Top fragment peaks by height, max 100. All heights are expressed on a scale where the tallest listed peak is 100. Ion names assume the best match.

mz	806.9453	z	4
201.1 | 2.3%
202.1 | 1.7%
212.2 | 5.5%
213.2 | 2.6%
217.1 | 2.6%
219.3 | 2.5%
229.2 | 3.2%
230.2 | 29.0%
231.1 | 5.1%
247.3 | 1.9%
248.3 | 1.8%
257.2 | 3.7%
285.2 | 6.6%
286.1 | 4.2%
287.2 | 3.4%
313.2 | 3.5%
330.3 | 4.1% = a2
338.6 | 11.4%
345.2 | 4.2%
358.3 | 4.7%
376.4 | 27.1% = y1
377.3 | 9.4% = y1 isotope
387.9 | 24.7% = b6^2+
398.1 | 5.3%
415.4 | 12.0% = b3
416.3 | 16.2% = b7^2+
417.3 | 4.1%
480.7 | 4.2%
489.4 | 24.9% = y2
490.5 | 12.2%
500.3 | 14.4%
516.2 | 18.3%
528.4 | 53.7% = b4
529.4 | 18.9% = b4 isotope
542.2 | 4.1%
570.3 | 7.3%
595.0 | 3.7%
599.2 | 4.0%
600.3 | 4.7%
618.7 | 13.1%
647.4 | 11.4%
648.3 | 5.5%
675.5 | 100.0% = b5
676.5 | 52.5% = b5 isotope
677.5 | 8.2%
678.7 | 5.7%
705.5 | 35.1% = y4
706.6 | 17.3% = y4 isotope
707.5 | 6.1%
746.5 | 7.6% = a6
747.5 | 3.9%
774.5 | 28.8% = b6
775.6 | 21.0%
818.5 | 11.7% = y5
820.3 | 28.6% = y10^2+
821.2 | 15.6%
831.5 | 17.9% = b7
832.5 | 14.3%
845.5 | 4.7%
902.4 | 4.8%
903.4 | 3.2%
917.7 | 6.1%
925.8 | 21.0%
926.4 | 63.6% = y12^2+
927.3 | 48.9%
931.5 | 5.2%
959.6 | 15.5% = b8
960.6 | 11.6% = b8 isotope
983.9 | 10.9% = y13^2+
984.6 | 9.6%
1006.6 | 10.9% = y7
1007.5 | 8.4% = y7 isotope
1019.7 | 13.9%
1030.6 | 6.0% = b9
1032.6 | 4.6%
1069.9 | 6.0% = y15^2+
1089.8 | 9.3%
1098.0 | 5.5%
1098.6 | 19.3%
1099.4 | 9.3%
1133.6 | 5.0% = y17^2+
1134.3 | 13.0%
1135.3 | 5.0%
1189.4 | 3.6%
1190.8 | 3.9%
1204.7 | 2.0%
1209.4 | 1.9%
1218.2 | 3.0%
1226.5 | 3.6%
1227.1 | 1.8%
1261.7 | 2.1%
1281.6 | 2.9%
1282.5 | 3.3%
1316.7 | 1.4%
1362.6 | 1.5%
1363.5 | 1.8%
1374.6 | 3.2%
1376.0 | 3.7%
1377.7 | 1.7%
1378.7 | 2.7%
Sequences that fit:
- [TMT6plex]-GAGLFVGQAGTADPDK[TMT6plex]FQGMISELK[TMT6plex] [near certain]
Mods: a TMT 6/10/11-plex tag on the N-terminus, a TMT 6/10/11-plex tag on K16 and a TMT 6/10/11-plex tag on K25
Mass error: +0.0 ppm
Explained intensity: 55%
Backbone bonds with an ion: 16 of 24
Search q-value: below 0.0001
Source protein: Collagen alpha-1(XVIII) chain (Col18a1, P39061)
Location: 651-675
Organism: Mus musculus

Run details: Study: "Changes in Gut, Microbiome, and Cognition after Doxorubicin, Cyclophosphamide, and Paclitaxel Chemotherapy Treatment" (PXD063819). Sample organism: Mus musculus. Digest: trypsin. Instrument: Orbitrap Eclipse. Fragment masses are of low resolution, good to about 0.5 m/z.